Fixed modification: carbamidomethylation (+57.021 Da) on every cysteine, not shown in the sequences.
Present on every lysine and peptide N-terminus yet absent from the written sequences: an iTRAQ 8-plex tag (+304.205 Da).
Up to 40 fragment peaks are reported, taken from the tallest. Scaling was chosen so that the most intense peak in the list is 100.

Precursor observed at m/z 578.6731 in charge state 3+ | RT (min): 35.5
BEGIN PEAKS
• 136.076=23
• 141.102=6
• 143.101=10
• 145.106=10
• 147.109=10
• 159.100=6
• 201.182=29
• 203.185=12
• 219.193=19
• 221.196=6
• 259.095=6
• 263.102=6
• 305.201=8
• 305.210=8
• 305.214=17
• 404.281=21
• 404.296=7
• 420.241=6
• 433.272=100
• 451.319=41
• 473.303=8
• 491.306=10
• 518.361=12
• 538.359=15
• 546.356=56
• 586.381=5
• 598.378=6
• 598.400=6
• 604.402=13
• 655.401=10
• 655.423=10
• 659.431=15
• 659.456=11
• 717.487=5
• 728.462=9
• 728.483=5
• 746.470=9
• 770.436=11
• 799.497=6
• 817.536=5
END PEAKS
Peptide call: QLISAFDGFK [secure]
Formula: C67[13C]14H128N18[15N]2O21
Calculated mass: 1732.9973 Da
Mass error: +0.1 ppm
Intensity explained: 51%
Cleavages seen: 8 of 9
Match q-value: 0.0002
Precursor neutral mass: 1732.997 Da
Order not fixed by the main ion series: A5-F6
Ion assignments:
internal FD	263.102
cleaved tag	305.214
b1	433.272
y1	451.319
a2	518.361
b2	546.356
y2	598.378
y3	655.401
b3	659.431
b4-18	728.462
b4	746.470
y4	770.436
b5-18	799.497

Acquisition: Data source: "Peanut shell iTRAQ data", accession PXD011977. This sample is of Arachis hypogaea origin. Sample conditions: run type: fraction series; material: shell; extract: high-pH reversed-phase peptide fraction; itraq channels: mixed treatment conditions. Protein cleavage by trypsin. For these measurements the instrument was TripleTOF 5600.